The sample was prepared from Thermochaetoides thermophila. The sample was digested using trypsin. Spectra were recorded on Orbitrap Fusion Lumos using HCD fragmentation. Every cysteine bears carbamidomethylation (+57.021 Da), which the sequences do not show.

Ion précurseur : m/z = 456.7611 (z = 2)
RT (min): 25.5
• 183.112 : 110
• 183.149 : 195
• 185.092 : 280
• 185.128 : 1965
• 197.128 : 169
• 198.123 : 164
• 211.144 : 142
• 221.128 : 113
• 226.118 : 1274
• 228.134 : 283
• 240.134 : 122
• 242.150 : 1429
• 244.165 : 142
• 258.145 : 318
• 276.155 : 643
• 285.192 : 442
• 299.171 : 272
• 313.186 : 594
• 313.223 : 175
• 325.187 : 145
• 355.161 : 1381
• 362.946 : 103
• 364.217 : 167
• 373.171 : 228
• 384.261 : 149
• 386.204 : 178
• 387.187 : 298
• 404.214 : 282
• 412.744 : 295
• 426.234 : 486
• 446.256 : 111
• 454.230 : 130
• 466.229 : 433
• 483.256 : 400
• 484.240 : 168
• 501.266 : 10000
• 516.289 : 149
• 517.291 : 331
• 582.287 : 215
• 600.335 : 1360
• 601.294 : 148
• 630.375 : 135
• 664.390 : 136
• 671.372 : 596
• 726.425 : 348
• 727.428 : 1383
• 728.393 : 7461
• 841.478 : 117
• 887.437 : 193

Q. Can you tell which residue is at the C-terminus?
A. K = lysine.

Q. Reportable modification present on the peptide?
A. No, none to report.

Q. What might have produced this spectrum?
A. ALGAVPQEK (almost certain, 99%)

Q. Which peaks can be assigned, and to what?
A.
* 185.128 = b2
* 197.128 = int VP
* 198.123 = int PQ-28
* 226.118 = int PQ
* 228.134 = int GAV
* 242.150 = b3
* 258.145 = y2-18
* 276.155 = y2
* 285.192 = a4
* 313.186 = b4
* 325.187 = int VPQ
* 355.161 = int PQE
* 386.204 = y3-18
* 387.187 = y3-17
* 404.214 = y3
* 454.230 = int VPQE
* 483.256 = y4-18
* 484.240 = y4-17
* 501.266 = y4
* 600.335 = y5
* 671.372 = y6
* 728.393 = y7
* 841.478 = y8

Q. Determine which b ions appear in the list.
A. b2, b3 and b4.

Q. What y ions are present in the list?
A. y2, y3, y4, y5, y6, y7 and y8.

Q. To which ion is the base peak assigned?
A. The ion observed at m/z 501.266 is y4. It represents the last 4 residues (PQEK), charge 1+.

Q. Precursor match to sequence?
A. Error 0.0 ppm vs. calculated m/z 456.7611.